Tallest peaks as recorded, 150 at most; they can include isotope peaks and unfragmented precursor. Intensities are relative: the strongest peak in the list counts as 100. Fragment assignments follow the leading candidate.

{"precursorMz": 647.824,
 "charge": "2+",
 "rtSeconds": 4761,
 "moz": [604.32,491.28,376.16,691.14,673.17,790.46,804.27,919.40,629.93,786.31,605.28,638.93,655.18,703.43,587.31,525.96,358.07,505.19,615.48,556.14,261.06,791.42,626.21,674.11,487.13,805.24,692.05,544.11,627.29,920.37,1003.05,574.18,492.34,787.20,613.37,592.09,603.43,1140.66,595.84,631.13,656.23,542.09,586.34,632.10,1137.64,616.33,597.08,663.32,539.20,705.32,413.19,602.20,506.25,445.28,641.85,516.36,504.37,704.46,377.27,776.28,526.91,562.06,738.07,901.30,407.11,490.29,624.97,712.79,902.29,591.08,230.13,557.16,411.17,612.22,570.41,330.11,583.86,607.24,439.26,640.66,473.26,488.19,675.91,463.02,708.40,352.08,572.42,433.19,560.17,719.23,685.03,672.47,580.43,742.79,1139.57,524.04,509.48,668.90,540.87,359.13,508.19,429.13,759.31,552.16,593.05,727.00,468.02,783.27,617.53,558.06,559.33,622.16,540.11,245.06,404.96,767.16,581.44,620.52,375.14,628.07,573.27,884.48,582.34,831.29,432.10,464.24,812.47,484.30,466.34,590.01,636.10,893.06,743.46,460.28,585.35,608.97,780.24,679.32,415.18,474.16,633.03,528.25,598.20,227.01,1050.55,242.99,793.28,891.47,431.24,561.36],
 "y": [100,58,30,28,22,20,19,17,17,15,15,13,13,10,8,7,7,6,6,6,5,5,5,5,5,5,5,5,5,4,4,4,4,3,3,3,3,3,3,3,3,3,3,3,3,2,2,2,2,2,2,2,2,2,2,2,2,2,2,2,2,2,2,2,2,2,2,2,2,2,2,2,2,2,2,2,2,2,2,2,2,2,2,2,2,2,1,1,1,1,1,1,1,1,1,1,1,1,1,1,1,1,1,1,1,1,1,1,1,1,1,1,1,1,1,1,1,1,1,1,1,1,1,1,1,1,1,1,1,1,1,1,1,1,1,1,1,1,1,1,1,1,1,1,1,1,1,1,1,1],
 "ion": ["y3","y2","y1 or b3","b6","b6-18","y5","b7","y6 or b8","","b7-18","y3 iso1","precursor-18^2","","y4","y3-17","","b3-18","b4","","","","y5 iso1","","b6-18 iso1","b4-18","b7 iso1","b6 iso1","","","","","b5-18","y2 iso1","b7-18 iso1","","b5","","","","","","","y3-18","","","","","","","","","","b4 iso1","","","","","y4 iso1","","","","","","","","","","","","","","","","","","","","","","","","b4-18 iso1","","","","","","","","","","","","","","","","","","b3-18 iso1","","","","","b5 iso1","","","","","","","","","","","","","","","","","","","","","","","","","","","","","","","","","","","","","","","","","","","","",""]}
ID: EDMESVLDK(+229.16) (prob. 99%)
Chemical formula: C51[13C]4H92N11[15N]O21S
Bond coverage: 4 of 8
Species: Homo sapiens

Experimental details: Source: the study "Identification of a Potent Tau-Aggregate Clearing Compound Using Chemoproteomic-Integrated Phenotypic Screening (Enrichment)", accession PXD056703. The sample comes from Homo sapiens. Experimental condition: strain: SH-SY5Y; material: cell lysate; extract: streptavidin enrichment of probe-labelled proteins. Proteins were digested with trypsin. Data were collected with CID fragmentation on Orbitrap Fusion Lumos. Low-resolution MS/MS; allow 0.5 m/z on fragment masses.